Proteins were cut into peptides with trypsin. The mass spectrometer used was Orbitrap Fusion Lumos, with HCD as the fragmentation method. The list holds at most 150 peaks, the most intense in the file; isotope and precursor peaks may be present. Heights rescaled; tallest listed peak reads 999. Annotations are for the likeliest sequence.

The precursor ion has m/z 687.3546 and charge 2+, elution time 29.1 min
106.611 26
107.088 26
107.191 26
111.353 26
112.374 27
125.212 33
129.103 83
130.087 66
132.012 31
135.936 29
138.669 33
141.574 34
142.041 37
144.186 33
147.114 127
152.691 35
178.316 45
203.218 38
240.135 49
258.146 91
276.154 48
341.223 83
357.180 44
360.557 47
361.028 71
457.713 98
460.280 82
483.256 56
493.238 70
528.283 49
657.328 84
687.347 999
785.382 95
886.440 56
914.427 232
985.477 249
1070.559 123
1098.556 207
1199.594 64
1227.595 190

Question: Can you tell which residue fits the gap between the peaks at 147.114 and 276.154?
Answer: Observed difference: 129.040. Matching residue: glutamate (E). Residue mass: 129.043.

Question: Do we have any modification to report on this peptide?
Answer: No.

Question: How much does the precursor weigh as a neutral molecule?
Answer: First m/z − 1.00728, then × 2: 1372.695 Da.

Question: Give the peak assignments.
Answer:
y(1) 147.114
y(2) 276.154
y(4) 460.280
b(4) 528.283
b(5) 657.328
b(6) 785.382
b(7) 914.427
b(7)^2 457.713
b(8) 985.477
b(8)^2 493.238
b(9) 1098.556
b(10) 1227.595
y(1)-H2O 129.103
y(1)-NH3 130.087
y(2)-H2O 258.146
y(10)-H2O 1199.594
a(9) 1070.559

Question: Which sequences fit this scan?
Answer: RLEEEQEALEK
Confidence: almost certain
Runners-up: none

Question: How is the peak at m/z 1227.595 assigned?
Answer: The peak at m/z 1227.595 is b(10): the first 10 residues (RLEEEQEALE), charge 1+.